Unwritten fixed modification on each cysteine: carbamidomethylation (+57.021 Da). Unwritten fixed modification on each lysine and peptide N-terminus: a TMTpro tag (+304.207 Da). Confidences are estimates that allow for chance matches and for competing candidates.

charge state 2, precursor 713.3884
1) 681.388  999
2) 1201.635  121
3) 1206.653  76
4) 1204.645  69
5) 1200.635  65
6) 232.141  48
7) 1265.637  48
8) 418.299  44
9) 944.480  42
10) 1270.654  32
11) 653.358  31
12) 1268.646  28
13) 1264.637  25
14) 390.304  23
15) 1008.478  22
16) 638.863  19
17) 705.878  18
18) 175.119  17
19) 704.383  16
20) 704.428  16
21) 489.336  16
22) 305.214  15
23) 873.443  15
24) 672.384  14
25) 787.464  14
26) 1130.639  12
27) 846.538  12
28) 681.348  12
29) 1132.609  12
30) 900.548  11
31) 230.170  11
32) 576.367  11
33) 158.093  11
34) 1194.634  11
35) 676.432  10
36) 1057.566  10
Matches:
- IASQM[Oxidation]ITEGR [probable]
Calculated mass: 1424.7618 Da
Intensity explained: 69%
Backbone bonds with an ion: 6 of 9
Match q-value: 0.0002
Species: Mus musculus
Order not shown by the fragments: M5-E8
Fragment assignments:
m/z 158.093: y1-NH3
m/z 175.119: y1
m/z 232.141: y2
m/z 305.214: tag ion
m/z 390.304: a1
m/z 418.299: b1
m/z 489.336: b2
m/z 576.367: b3
m/z 676.432: a4
m/z 681.388: parent-CH4SO++
m/z 704.383: parent-H2O++
m/z 704.428: b4
m/z 787.464: b5-CH4SO
m/z 873.443: y8-CH4SO
m/z 900.548: b6-CH4SO
m/z 944.480: y9-CH4SO
m/z 1008.478: y9
m/z 1130.639: b8-CH4SO
m/z 1194.634: b8

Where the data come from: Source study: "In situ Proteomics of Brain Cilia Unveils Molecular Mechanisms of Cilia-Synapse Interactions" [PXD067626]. Sample from Mus musculus. The sample: extract: streptavidin-enriched biotinylated proteins; fraction: fraction 6. Protease: trypsin. The peptide ions were fragmented by HCD.